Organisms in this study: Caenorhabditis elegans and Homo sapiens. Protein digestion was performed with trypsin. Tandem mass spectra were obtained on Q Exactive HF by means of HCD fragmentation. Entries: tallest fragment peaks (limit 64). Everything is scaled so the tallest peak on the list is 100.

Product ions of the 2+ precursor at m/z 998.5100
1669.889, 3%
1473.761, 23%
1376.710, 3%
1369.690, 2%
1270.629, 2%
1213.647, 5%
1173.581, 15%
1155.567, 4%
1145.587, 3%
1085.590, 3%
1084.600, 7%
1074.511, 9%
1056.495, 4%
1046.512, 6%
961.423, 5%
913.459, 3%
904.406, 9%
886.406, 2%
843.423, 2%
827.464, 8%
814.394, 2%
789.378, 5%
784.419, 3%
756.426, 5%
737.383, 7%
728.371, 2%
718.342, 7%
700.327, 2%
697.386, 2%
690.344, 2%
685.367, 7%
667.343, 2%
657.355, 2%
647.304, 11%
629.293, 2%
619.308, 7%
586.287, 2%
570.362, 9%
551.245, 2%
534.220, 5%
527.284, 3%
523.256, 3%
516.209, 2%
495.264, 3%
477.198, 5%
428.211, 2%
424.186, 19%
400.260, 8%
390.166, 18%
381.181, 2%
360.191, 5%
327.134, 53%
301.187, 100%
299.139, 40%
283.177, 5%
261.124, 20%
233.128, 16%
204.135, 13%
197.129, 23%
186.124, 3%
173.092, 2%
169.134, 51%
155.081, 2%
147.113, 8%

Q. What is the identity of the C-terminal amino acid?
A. Residue: lysine (K).

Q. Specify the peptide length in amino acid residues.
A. Length: 19 residues.

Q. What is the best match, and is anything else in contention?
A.
* YYPVPYESGIAADGLVPGK: firm

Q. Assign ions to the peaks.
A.
  301.19 y3
  327.13 b2
  169.13 PV-CO internal
  299.14 a2
  1473.76 y15
  197.13 PV internal
  261.12 YP internal
  424.19 b3
  390.17 PYE internal
  233.13 YP-CO internal
  204.14 y2
  647.30 PYESGI internal
  570.36 y6
  827.46 y9
  147.11 y1
  400.26 y4
  1084.60 y12
  737.38 y15++
  360.19 YPV internal
  534.22 PYESG internal
  1213.65 y13
  477.20 PYES internal
  283.18 y3-H2O
  756.43 y8
  495.26 a4
  1376.71 y14
  523.26 b4
  186.12 y2-H2O
  1669.89 y17
  155.08 PG internal
  586.29 PVPYE internal
  728.37 y15-H2O++

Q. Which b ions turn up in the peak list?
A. b2, b3 and b4.

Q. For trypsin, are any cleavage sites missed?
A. Count: 0.